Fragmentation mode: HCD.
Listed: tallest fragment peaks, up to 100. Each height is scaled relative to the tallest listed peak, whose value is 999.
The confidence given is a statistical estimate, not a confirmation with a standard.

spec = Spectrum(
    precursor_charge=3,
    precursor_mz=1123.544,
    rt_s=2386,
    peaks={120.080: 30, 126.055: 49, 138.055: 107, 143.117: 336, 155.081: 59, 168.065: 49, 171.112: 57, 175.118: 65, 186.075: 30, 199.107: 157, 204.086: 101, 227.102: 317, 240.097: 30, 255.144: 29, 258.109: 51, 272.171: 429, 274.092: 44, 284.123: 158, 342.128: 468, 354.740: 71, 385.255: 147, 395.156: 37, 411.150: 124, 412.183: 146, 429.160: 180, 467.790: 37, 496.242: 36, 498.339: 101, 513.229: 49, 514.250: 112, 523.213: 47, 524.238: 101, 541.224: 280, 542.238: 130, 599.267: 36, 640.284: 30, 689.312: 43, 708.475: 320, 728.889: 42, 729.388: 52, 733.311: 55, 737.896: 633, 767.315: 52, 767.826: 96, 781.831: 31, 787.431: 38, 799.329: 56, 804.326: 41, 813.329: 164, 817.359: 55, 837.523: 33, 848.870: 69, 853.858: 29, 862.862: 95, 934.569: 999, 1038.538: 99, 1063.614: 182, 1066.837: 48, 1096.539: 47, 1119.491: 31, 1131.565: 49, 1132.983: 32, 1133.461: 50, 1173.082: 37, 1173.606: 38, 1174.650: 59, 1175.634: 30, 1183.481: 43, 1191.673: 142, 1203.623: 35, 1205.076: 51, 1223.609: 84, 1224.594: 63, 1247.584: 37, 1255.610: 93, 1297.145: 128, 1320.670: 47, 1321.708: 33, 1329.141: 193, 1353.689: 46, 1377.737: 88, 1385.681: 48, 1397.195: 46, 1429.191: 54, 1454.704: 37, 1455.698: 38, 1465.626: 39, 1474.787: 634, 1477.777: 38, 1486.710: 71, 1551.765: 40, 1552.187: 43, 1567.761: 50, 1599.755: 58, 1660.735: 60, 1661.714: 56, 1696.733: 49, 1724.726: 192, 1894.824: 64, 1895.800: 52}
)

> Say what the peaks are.
120.080: imm F, 143.117: a2, 155.081: internal-PG, 171.112: b2, 175.118: y1, 199.107: internal-PE-CO, 227.102: internal-PE, 240.097: internal-EQ-H2O, 255.144: y2-NH3, 258.109: internal-EQ, 272.171: y2, 284.123: internal-PGE, 342.128: internal-PED, 354.740: y6 2+, 385.255: y3, 412.183: internal-PGEQ, 429.160: internal-PEDS, 467.790: y8 2+, 498.339: y4, 541.224: internal-PGEQE, 599.267: b6, 689.312: internal-PEDSIF, 708.475: y6, 728.889: y13-H2O 2+, 729.388: y13-NH3 2+, 737.896: y13 2+, 787.431: y14 2+, 837.523: y7, 934.569: y8, 1038.538: y18 2+, 1063.614: y9, 1066.837: y28 3+, 1131.565: y20 2+, 1173.082: y21-CH4SO 2+, 1174.650: y10-NH3, 1191.673: y10, 1205.076: y21 2+, 1223.609: y22-CH4SO 2+, 1255.610: y22 2+, 1297.145: y23-CH4SO 2+, 1329.141: y23 2+, 1377.737: y12, 1385.681: y24 2+, 1397.195: y25-CH4SO 2+, 1429.191: y25 2+, 1454.704: y26-CH4SO 2+, 1474.787: y13, 1486.710: y26 2+, 1567.761: y28-CH4SO 2+, 1599.755: y28 2+, 1894.824: b17

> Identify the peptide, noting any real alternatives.
GIPEDSIFTM[Oxidation]ADRGEC[Carbamidomethyl]VPGEQEPEPILIPR
Match confidence: 0.99